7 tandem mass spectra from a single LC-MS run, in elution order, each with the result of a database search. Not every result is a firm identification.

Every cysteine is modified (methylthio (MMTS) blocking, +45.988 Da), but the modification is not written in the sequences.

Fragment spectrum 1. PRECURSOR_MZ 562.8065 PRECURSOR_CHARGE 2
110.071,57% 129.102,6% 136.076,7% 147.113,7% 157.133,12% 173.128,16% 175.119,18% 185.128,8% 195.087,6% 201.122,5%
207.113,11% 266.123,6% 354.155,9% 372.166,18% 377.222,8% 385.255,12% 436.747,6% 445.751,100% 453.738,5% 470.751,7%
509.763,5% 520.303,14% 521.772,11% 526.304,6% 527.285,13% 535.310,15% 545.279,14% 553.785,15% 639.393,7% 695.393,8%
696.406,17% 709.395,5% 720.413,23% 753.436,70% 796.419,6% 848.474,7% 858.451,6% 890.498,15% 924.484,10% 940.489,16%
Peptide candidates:
1) AYHGGHLTIR (99%)
Precursor error: +8.7 ppm
Matched intensity: 57%
Backbone bonds with an ion: 5 of 9
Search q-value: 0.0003
Taxon: Rattus norvegicus
Fragment annotation:
* 110.071 = Imm-H
* 136.076 = Imm-Y
* 175.119 = y1
* 195.087 = int(HG)
* 207.113 = a2
* 354.155 = b3-H2O
* 372.166 = b3
* 377.222 = y7(2+)
* 436.747 = y8-H2O(2+)
* 445.751 = y8(2+)
* 527.285 = y9(2+)
* 639.393 = y5
* 753.436 = y7
* 890.498 = y8

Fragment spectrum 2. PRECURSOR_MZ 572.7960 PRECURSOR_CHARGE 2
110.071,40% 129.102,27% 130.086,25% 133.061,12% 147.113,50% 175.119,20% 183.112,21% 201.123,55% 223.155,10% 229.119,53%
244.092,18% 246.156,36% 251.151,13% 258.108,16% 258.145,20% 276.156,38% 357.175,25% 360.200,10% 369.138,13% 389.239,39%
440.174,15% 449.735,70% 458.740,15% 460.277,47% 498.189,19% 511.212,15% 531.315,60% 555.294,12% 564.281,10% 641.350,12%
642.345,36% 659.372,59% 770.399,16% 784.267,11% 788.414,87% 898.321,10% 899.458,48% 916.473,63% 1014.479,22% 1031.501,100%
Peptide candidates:
1) LDQEQAALEK (99%)
Precursor error: +0.2 ppm
Matched intensity: 75%
Backbone bonds with an ion: 9 of 9
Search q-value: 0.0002
Taxon: Rattus norvegicus
Fragment annotation:
* 129.102 = y1-H2O
* 130.086 = y1-NH3
* 147.113 = y1
* 201.123 = a2
* 229.119 = b2
* 244.092 = int(DQ)
* 258.108 = int(QE)
* 258.145 = y2-H2O
* 276.156 = y2
* 357.175 = b3
* 389.239 = y3
* 449.735 = y8-H2O(2+)
* 458.740 = y8(2+)
* 460.277 = y4
* 531.315 = y5
* 564.281 = parent-NH3(2+)
* 642.345 = y6-NH3
* 659.372 = y6
* 770.399 = y7-H2O
* 788.414 = y7
* 916.473 = y8
* 1014.479 = y9-NH3
* 1031.501 = y9

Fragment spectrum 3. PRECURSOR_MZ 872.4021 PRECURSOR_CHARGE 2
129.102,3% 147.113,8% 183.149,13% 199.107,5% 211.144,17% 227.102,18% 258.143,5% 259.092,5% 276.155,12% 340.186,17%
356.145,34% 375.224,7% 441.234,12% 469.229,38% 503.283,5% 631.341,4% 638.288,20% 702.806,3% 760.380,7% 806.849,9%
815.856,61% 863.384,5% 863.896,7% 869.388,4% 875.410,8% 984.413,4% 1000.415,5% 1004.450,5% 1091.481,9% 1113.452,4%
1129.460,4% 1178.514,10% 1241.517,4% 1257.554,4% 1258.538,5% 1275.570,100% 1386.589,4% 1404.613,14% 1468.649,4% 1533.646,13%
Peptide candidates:
1) LPEEPSSEDEQQVEK (99%)
Precursor error: +2.9 ppm
Matched intensity: 96%
Backbone bonds with an ion: 14 of 14
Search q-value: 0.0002
Taxon: Rattus norvegicus
Fragment annotation:
* 129.102 = y1-H2O
* 147.113 = y1
* 183.149 = a2
* 199.107 = int(PE-CO)
* 211.144 = b2
* 227.102 = int(PE)
* 258.143 = y2-H2O
* 259.092 = int(EE)
* 276.155 = y2
* 340.186 = b3
* 356.145 = int(PEE)
* 375.224 = y3
* 441.234 = a4
* 469.229 = b4
* 503.283 = y4
* 631.341 = y5
* 638.288 = y11(2+)
* 702.806 = y12(2+)
* 760.380 = y6
* 806.849 = y14-H2O(2+)
* 815.856 = y14(2+)
* 869.388 = b8
* 875.410 = y7
* 984.413 = b9
* 1004.450 = y8
* 1091.481 = y9
* 1113.452 = b10
* 1178.514 = y10
* 1241.517 = b11
* 1257.554 = y11-H2O
* 1258.538 = y11-NH3
* 1275.570 = y11
* 1386.589 = y12-H2O
* 1404.613 = y12
* 1468.649 = b13
* 1533.646 = y13

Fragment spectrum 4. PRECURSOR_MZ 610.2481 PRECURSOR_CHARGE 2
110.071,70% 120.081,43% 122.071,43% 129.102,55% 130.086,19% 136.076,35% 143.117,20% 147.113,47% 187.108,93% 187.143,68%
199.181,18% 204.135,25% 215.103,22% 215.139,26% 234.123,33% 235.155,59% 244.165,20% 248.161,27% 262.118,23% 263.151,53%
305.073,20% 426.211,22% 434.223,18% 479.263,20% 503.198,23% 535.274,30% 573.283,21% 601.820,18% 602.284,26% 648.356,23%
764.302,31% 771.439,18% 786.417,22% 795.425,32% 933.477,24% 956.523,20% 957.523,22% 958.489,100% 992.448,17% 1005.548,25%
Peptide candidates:
1) DVSETHFVHC (60%)
Fragment annotation:
* 110.071 = Imm-H
* 120.081 = Imm-F
* 187.108 = a2
* 215.103 = b2
* 305.073 = y2
* 503.198 = y8(2+)

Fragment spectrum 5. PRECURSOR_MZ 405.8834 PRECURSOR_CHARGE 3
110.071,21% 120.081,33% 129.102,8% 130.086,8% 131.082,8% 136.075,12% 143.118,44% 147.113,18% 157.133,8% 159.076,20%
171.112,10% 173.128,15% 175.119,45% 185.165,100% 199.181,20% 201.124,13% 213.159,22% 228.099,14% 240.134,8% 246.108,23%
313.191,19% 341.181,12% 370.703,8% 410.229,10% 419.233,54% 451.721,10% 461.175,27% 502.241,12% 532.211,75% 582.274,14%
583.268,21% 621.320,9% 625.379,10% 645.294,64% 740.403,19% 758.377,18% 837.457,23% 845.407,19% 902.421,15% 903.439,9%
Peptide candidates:
1) LVTGSLLACHR (99%)
Precursor error: +1.6 ppm
Matched intensity: 58%
Backbone bonds with an ion: 8 of 10
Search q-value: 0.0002
Taxon: Rattus norvegicus
Fragment annotation:
* 110.071 = Imm-H
* 131.082 = int(TG-CO)
* 159.076 = int(TG)
* 173.128 = int(VT-CO)
* 175.119 = y1
* 185.165 = a2
* 201.124 = int(VT)
* 213.159 = b2
* 228.099 = int(TGS-H2O)
* 246.108 = int(TGS)
* 451.721 = y8(2+)
* 461.175 = y3
* 502.241 = y9(2+)
* 532.211 = y4
* 645.294 = y5
* 758.377 = y6
* 845.407 = y7
* 902.421 = y8

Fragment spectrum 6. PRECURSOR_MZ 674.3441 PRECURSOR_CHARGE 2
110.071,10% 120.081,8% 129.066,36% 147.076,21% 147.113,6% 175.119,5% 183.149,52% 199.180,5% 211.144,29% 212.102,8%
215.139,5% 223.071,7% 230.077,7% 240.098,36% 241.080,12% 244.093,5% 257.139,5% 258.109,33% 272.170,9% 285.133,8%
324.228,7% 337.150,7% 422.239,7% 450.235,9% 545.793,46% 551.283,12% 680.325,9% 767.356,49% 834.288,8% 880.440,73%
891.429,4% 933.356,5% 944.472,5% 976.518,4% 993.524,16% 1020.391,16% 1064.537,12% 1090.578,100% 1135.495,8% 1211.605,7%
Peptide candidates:
1) EQPILSEFQEK (99%)
Precursor error: +1.4 ppm
Matched intensity: 72%
Backbone bonds with an ion: 8 of 10
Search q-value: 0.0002
Fragment annotation:
* 120.081 = Imm-F
* 147.113 = y1
* 183.149 = int(PI-CO)
* 211.144 = int(PI)
* 240.098 = b2-H2O
* 241.080 = b2-NH3
* 258.109 = b2
* 324.228 = int(PIL)
* 337.150 = b3-H2O
* 450.235 = b4-H2O
* 545.793 = y9(2+)
* 551.283 = y4
* 680.325 = y5
* 767.356 = y6
* 880.440 = y7
* 944.472 = b8
* 993.524 = y8
* 1090.578 = y9

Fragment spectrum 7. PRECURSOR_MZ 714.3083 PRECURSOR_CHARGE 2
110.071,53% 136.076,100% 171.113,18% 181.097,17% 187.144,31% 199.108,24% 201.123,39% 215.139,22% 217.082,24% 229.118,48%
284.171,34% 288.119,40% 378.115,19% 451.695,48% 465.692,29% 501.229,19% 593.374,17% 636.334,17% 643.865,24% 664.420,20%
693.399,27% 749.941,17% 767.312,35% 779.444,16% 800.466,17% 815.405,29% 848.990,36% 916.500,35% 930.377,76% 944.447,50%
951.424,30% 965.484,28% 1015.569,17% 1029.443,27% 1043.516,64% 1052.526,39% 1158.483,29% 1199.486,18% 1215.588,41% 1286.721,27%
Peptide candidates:
1) VECVGDDIAWM(+15.99)K (90%)
Precursor error: +6.3 ppm
Matched intensity: 18%
Backbone bonds with an ion: 3 of 11
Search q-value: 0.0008
Taxon: Rattus norvegicus
Fragment annotation:
* 201.123 = a2
* 229.118 = b2
* 378.115 = b3
* 930.377 = b9-H2O
* 951.424 = y8
* 1199.486 = y10

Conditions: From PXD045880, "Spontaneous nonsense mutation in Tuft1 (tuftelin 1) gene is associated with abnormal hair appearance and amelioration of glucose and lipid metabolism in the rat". The origin of the sample is Rattus norvegicus. The study asks how a spontaneous nonsense mutation in the Tuft1 gene, found in the BXH6 recombinant inbred rat strain, affects glucose and lipid metabolism. Liver proteomes of four wild-type and four Tuft1 mutant BXH6 rats were compared by label-free DDA proteomics. The enzyme used for digestion was trypsin. Note that the data were acquired on Orbitrap Exploris 480 with HCD fragmentation.